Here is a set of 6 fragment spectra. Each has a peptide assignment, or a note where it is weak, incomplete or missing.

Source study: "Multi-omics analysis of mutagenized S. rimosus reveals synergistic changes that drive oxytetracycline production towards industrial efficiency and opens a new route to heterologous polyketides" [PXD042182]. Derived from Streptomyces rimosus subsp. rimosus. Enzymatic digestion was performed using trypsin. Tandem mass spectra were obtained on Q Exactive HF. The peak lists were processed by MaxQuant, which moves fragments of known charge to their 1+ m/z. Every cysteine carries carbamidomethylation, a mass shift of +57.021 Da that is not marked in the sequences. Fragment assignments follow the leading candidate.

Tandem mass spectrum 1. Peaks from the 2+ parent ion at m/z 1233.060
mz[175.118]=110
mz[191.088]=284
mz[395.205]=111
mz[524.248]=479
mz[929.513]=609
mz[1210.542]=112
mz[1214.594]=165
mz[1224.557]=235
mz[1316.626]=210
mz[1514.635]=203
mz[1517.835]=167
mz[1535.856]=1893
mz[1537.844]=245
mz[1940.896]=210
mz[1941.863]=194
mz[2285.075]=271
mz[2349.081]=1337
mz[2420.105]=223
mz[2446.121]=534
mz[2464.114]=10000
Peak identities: 175.118 y1 | 395.205 y3 | 524.248 y4 | 1514.635 b20 | 1940.896 b24 | 2349.081 y27 | 2464.114 precursor
Suggested sequence: DRGGPGGAGGGSAGGGSSATPTLDEYGR via the M+1 peak
Confidence: 60%
Competing matches: none of these (40%)

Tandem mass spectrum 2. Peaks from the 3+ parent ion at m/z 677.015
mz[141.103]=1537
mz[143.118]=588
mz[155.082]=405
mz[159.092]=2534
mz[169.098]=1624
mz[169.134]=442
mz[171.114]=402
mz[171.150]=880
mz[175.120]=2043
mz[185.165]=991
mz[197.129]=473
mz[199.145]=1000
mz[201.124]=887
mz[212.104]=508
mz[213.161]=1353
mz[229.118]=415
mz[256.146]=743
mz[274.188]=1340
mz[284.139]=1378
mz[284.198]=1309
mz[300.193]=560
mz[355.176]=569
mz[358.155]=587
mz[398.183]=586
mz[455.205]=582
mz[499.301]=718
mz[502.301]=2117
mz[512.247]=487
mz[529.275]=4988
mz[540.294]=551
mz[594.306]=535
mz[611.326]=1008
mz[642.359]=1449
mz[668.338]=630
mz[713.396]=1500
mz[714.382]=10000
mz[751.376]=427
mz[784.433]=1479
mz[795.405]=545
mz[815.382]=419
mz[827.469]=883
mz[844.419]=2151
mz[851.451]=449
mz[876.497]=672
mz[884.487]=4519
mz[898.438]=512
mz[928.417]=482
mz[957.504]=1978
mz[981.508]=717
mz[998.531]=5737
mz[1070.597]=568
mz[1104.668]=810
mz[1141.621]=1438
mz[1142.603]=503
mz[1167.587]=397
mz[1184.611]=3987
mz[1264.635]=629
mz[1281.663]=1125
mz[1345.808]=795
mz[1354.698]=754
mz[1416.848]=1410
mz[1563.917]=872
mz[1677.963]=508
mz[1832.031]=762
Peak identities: 171.150 a2 | 175.120 y1 | 199.145 b2 | 300.193 b3 | 512.247 y4-NH3 | 529.275 y4 | 642.359 y5 | 713.396 y6 | 784.433 y7
Suggested sequence: VVTPGLTETDMTAALPQER
Confidence: 90%
Chemical formula: C86H145N23O31S
Calculated mass: 2028.0198 Da
Peptide ends: one end was not made by the enzyme

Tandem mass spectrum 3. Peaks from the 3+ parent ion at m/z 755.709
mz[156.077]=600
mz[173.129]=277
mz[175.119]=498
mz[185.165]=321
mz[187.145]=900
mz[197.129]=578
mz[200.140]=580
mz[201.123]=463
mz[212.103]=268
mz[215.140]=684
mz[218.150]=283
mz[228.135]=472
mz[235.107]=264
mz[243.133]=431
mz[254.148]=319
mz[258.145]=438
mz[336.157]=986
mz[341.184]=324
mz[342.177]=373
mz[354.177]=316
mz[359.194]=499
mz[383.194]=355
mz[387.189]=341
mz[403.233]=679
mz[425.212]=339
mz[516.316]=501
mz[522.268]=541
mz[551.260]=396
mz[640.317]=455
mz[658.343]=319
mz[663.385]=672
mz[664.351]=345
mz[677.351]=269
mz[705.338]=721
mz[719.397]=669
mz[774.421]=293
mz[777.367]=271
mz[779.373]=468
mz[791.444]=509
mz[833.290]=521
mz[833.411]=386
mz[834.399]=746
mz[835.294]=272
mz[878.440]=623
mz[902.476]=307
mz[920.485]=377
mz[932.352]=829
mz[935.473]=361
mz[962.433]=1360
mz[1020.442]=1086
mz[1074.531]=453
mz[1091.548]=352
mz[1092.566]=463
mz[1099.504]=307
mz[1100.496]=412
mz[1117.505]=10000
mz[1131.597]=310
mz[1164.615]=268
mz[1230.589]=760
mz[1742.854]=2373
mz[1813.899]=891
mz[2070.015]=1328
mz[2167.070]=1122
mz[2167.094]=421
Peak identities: 156.077 y1 | 187.145 a2 | 197.129 b2-H2O | 215.140 b2 | 258.145 internal SGI | 336.157 internal TAY | 341.184 b4-H2O | 359.194 b4 | 387.189 internal SGIE | 777.367 y6 | 1020.442 y9 | 1099.504 y10-H2O | 1117.505 y10 | 1230.589 y11
Suggested sequence: LTSGIEVTAYIPGEGHNLQEH
Confidence: 90%
Chemical formula: C99H153N27O34
Calculated mass: 2264.1073 Da
Peptide ends: one end was not made by the enzyme

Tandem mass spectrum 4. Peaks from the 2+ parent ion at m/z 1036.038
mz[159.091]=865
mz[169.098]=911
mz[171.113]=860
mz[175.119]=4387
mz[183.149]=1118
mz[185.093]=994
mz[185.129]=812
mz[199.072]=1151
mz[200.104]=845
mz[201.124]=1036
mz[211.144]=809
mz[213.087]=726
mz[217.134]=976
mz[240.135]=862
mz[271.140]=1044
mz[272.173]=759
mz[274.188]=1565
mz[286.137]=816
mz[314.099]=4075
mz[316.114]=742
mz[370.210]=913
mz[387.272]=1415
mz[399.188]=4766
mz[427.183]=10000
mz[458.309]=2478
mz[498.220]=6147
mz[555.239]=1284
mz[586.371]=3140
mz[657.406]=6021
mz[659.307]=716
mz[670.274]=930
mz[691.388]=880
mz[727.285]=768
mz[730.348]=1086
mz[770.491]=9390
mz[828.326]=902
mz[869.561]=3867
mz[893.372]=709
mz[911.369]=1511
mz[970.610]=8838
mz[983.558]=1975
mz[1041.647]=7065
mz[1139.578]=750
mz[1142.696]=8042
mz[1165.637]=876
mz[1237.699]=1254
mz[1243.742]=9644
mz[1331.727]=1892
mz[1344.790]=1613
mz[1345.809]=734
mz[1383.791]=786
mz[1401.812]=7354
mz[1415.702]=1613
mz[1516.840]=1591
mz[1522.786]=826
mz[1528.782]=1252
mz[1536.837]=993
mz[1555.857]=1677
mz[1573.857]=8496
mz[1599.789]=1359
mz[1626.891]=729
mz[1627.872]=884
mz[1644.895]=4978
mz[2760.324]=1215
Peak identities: 175.119 y1 | 185.129 internal IA | 199.072 b2 | 200.104 internal AQ | 201.124 internal TV | 271.140 internal AQA | 274.188 y2 | 314.099 b3 | 387.272 y3 | 399.188 a4 | 427.183 b4 | 458.309 y4 | 498.220 b5 | 555.239 b6 | 586.371 y5 | 657.406 y6 | 670.274 b7 | 727.285 b8 | 770.491 y7 | 869.561 y8 | 911.369 b10-H2O | 970.610 y9 | 1041.647 y10 | 1142.696 y11 | 1243.742 y12 | 1344.790 y13 | 1383.791 y14-H2O | 1401.812 y14 | 1516.840 y15 | 1555.857 y16-H2O | 1573.857 y16 | 1626.891 y17-H2O | 1627.872 y17-NH3 | 1644.895 y17
Suggested sequence: TN(-17.03)DIAGDGTTTATVLAQALVR
Confidence: 70%
Competing matches: none of these (30%)

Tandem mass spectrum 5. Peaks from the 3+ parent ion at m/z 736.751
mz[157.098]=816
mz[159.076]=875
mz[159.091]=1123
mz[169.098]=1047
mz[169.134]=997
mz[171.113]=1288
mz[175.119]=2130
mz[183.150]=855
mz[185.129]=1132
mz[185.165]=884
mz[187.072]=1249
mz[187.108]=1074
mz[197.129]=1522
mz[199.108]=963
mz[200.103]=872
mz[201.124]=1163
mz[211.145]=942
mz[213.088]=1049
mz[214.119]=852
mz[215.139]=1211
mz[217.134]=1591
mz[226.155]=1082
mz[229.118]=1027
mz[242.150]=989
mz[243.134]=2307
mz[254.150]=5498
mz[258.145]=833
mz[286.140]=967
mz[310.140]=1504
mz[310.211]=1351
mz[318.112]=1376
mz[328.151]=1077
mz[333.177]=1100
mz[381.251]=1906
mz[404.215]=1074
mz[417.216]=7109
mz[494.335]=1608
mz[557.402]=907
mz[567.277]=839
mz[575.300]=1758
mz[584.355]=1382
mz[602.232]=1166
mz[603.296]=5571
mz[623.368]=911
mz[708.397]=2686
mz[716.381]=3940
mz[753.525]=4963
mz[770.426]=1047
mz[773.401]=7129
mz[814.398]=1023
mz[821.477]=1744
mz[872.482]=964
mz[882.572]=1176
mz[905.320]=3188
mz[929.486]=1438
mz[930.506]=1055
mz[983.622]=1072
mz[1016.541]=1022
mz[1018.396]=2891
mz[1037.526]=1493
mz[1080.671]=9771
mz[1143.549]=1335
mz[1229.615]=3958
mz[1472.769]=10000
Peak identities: 157.098 internal GV | 159.091 imm W | 169.134 internal PV-CO | 171.113 internal LG | 185.129 internal LA | 197.129 internal PV | 199.108 internal PT | 200.103 internal AQ | 214.119 internal GVG | 226.155 a2 | 254.150 b2 | 310.140 internal PTE-H2O | 328.151 internal PTE | 381.251 internal PVLA | 417.216 b3 | 494.335 internal PVLAI | 557.402 y5 | 575.300 a4 | 603.296 b4 | 716.381 b5 | 753.525 y7 | 773.401 b6 | 872.482 b7 | 882.572 y8 | 929.486 b8 | 983.622 y9 | 1080.671 y10
Suggested sequence: (+26.02)-VQYWLGVGAQPTEPVLAILK
Confidence: 90%
Calculated mass: 2207.2354 Da

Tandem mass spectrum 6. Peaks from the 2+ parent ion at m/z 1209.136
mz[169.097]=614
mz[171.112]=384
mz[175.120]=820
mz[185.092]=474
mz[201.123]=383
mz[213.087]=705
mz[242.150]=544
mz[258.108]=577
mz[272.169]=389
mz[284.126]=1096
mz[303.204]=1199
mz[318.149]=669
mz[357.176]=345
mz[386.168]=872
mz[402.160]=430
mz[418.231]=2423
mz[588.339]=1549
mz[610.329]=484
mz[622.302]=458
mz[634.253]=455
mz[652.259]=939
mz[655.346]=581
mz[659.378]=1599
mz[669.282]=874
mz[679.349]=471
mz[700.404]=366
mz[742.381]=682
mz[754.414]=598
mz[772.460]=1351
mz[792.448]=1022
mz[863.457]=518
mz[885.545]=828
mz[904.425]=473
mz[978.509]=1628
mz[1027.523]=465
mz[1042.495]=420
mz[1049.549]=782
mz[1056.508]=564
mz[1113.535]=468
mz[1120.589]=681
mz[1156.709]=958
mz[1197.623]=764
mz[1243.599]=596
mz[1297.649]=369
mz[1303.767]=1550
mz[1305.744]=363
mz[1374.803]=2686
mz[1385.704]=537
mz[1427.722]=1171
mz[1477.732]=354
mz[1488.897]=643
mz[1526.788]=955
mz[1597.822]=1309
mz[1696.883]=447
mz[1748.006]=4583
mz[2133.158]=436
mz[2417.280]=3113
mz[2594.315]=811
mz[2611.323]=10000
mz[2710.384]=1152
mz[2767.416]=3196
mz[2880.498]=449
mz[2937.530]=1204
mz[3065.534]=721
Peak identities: 169.097 b2 | 242.150 internal LAG | 284.126 b3 | 303.204 y3 | 357.176 internal AGLD | 386.168 internal PSSN | 418.231 y4 | 588.339 y6 | 652.259 b7-NH3 | 659.378 y7 | 669.282 b7 | 679.349 internal PYLAFS | 772.460 y8 | 885.545 y9 | 1042.495 b10 | 1113.535 b11 | 1156.709 y12 | 1303.767 y13 | 1374.803 y14 | 1748.006 y17 | 2133.158 y21
Suggested sequence: APDPSSNPYLAFSALLLAGLDGVK via the M+1 peak
Confidence: 90%
Chemical formula: C111H174N26O34
Calculated mass: 2415.2686 Da